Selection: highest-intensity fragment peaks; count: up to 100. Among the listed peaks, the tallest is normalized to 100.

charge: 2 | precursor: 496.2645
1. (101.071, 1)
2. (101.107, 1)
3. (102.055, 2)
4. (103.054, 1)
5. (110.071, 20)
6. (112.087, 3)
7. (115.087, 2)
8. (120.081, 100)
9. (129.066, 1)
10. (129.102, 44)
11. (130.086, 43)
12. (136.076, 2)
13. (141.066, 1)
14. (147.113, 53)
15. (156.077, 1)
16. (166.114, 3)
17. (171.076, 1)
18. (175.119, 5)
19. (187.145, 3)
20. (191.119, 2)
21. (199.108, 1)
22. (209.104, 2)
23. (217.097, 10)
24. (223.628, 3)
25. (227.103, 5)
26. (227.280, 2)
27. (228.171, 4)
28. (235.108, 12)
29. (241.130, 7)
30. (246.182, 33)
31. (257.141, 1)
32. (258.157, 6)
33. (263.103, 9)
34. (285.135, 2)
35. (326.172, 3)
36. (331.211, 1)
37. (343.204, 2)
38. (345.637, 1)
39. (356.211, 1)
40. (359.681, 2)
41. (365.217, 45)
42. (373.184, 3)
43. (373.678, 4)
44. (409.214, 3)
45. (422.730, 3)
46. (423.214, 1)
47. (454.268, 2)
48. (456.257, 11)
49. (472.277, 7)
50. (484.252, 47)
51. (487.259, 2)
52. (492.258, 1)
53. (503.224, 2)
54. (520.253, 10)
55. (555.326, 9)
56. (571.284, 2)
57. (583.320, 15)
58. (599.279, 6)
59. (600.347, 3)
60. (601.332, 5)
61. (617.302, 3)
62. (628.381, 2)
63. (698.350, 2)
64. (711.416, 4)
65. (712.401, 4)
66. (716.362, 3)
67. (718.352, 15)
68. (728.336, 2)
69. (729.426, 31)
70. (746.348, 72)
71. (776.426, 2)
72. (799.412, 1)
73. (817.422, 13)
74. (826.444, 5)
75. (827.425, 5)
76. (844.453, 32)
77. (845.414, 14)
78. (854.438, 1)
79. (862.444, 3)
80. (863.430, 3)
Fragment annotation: 147.113 -> y1 | 246.182 -> y2 | 472.277 -> y4 | 628.381 -> y5 | 729.426 -> y6 | 365.217 -> y6²⁺ | 844.453 -> y7 | 422.730 -> y7²⁺ | 263.103 -> b2 | 520.253 -> b4 | 617.302 -> b5 | 746.348 -> b6 | 373.678 -> b6²⁺ | 845.414 -> b7 | 423.214 -> b7²⁺ | 129.102 -> y1-H2O | 130.086 -> y1-NH3 | 228.171 -> y2-H2O | 454.268 -> y4-H2O | 711.416 -> y6-H2O | 712.401 -> y6-NH3 | 356.211 -> y6-H2O²⁺ | 826.444 -> y7-H2O | 827.425 -> y7-NH3 | 503.224 -> b4-NH3 | 728.336 -> b6-H2O | 235.108 -> a2 | 492.258 -> a4 | 718.352 -> a6 | 817.422 -> a7 | 487.259 -> p-H2O²⁺ | 199.108 -> internal PE-CO | 227.103 -> internal PE | 258.157 -> internal TR | 326.172 -> internal PEV | 373.184 -> internal DTR | 484.252 -> internal TRPE | 101.107 -> imm(K) | 102.055 -> imm(E) | 112.087 -> imm(R-NH3) | 120.081 -> imm(F)
Candidate sequences:
1. FDTRPEVK 0.99
PTMs: none
Molecular formula: C44H70N12O14
Theoretical neutral mass: 990.5134 Da
Precursor error: +1.0 ppm
Matched intensity: 82%

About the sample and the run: Peptides were produced with trypsin as the protease. Frag. method: HCD.